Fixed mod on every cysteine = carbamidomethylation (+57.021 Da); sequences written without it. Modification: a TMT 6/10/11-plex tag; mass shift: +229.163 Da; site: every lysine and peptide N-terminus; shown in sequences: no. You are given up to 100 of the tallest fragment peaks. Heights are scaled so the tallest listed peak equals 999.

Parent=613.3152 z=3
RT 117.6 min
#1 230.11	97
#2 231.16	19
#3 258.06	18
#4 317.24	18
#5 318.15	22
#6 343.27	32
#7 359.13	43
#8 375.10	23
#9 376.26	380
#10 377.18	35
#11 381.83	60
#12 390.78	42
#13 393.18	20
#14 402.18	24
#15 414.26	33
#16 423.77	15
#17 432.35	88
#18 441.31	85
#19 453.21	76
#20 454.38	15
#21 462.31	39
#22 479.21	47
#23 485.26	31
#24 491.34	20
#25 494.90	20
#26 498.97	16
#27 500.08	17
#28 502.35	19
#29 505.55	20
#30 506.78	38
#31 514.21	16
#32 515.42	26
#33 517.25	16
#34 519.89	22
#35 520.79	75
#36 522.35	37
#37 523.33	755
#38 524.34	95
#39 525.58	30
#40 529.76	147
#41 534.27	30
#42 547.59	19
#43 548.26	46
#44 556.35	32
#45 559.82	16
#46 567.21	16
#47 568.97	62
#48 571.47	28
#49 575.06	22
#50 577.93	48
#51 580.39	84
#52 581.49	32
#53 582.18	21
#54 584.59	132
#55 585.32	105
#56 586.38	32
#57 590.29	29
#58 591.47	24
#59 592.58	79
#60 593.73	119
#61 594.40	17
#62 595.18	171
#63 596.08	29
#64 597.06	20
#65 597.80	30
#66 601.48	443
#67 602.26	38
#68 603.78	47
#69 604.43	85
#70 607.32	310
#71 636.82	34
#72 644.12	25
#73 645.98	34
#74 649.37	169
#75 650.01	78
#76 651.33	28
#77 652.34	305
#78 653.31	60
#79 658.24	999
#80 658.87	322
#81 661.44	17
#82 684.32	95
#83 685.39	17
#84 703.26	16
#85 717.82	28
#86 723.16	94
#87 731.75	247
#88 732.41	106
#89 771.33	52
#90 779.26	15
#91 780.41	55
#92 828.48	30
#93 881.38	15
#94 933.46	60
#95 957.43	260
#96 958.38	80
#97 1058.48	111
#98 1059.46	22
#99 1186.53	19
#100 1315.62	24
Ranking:
1. YYQSGETQEFK 99%
Chemical formula: C78[13C]8H126N16[15N]2O26
Monoisotopic mass: 1836.9300 Da
Explained intensity: 59%
Bond coverage: 9 of 10
Species: Rattus norvegicus
Order not shown by the fragments: Y1-Y2
What each peak is:
376.26	y1
377.18	y1 iso1
390.78	y4 2+
432.35	y5-H2O 2+
441.31	y5 2+
479.21	b6 2+
523.33	y2
524.34	y2 iso1
529.76	b7 2+
534.27	y7 2+
556.35	b2
577.93	y8 2+
593.73	b8 2+
607.32	parent-H2O 3+
649.37	b9-H2O 2+
652.34	y3
653.31	y3 iso1
658.24	b9 2+
684.32	b3
685.39	b3 iso1
723.16	y10 2+ or b10-H2O 2+
731.75	b10 2+
771.33	b4
780.41	y4
828.48	b5
957.43	b6
958.38	b6 iso1
1058.48	b7
1059.46	b7 iso1
1186.53	b8
1315.62	b9

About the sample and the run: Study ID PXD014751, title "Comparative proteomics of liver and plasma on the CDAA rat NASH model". Sample species: Rattus norvegicus. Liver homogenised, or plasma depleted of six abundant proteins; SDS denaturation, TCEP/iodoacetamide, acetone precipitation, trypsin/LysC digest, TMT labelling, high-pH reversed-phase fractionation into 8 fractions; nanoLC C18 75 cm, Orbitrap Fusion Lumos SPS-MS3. Proteins were digested with trypsin. Note that the data were acquired on Orbitrap Fusion Lumos with CID fragmentation. Fragment m/z values are accurate only to about 0.5.